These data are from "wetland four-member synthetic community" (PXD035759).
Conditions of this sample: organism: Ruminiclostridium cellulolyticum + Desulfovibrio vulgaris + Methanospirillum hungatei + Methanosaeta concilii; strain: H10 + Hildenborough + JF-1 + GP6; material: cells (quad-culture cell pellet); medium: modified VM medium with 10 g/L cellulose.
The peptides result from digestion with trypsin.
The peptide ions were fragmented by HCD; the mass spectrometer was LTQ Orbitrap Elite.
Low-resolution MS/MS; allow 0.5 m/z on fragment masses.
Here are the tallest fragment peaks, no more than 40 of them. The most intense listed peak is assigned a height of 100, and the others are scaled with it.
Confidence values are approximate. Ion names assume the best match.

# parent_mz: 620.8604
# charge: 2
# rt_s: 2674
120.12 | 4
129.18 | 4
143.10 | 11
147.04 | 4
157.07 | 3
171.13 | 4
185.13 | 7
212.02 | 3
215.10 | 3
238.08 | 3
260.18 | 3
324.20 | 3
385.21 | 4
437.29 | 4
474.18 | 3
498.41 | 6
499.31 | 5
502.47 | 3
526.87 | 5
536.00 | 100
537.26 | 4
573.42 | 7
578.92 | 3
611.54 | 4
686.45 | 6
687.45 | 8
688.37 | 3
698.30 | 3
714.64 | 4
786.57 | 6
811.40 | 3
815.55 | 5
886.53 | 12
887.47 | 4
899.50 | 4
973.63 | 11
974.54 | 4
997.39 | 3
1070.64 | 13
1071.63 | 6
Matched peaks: {"y1-H2O+": 129.18, "a2+": 143.10, "y1+": 147.04, "b2+": 171.13, "y2+": 260.18, "y4+": 502.47, "y10++": 536.00, "b6-H2O+": 537.26, "y5+": 573.42, "y6+": 686.45, "y7+": 815.55, "y8+": 886.53, "y8+ M+1": 887.47, "y9+": 973.63, "y9+ M+1": 974.54, "y10+": 1070.64, "y10+ M+1": 1071.63}
Peptide call: AVPSAELAEILK
Reliability: 99%
Other possibilities: none close
Modifications: none
Elemental formula: C56H97N13O18
Precursor error: -1.0 ppm
Backbone bonds with an ion: 9 of 11
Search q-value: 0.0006
Source protein: tetrahydrofolate synthase (Ccel_1447, B8I1X5)
Location: 367-378
Taxon: Ruminiclostridium cellulolyticum